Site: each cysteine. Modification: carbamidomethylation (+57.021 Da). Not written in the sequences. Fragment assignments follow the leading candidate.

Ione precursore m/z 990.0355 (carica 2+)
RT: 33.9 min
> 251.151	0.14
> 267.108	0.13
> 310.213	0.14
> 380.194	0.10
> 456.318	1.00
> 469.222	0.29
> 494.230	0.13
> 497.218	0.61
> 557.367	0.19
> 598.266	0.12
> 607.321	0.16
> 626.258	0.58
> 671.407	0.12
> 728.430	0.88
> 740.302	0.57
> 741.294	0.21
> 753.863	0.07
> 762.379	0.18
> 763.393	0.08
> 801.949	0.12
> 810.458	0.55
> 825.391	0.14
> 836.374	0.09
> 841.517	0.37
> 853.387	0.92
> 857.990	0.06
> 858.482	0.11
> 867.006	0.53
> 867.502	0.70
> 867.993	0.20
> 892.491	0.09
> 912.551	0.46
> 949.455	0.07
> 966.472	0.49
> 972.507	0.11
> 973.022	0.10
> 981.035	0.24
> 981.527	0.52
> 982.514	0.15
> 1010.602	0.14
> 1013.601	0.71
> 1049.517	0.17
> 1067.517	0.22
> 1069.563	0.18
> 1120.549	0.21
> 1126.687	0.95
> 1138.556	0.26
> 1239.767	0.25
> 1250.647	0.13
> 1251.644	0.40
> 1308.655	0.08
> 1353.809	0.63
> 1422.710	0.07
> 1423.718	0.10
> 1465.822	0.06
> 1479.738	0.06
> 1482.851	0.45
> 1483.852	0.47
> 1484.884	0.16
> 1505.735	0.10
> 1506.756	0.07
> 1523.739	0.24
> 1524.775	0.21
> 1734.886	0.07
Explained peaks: 456.318 -> y4; 557.367 -> y5; 671.407 -> y6; 728.430 -> y7; 841.517 -> y8; 912.551 -> y9; 1013.601 -> y10; 1126.687 -> y11; 1239.767 -> y12; 1353.809 -> y13; 1482.851 -> y14; 810.458 -> y15²⁺; 867.006 -> y16²⁺; 497.218 -> b4; 626.258 -> b5; 740.302 -> b6; 853.387 -> b7; 966.472 -> b8; 1067.517 -> b9; 1138.556 -> b10; 1251.644 -> b11; 1308.655 -> b12; 1422.710 -> b13; 1523.739 -> b14; 762.379 -> b14²⁺; 1465.822 -> y14-NH3; 801.949 -> y15-NH3²⁺; 857.990 -> y16-H2O²⁺; 858.482 -> y16-NH3²⁺; 949.455 -> b8-NH3; 1049.517 -> b9-H2O; 1120.549 -> b10-H2O; 1505.735 -> b14-H2O; 753.863 -> b14-NH3²⁺; 469.222 -> a4; 598.266 -> a5; 825.391 -> a7; 981.035 -> parent-H2O²⁺; 981.527 -> parent-NH3²⁺; 251.151 -> IH internal; 267.108 -> HE internal; 310.213 -> PLV internal; 380.194 -> IHE internal; 867.502 -> y16²⁺ iso1; 1423.718 -> b13 iso1; 1483.852 -> y14 iso1
Potential peptides:
1) MDIHENILTAIGNTPLVK (secure)
Modified residues: none
Chemical formula: C87H147N23O27S
Mass error: +0.4 ppm
Share of listed intensity explained: 87%
Bonds covered: 13 of 17
Precursor neutral mass: 1978.056 Da

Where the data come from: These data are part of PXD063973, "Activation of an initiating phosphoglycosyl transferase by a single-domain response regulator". organism=Myxococcus xanthus DK 1622. The sample: strain: DK1622 background; material: cells. Protease for the digest: trypsin. The peptide ions were fragmented by HCD; the mass spectrometer was Orbitrap Exploris 480.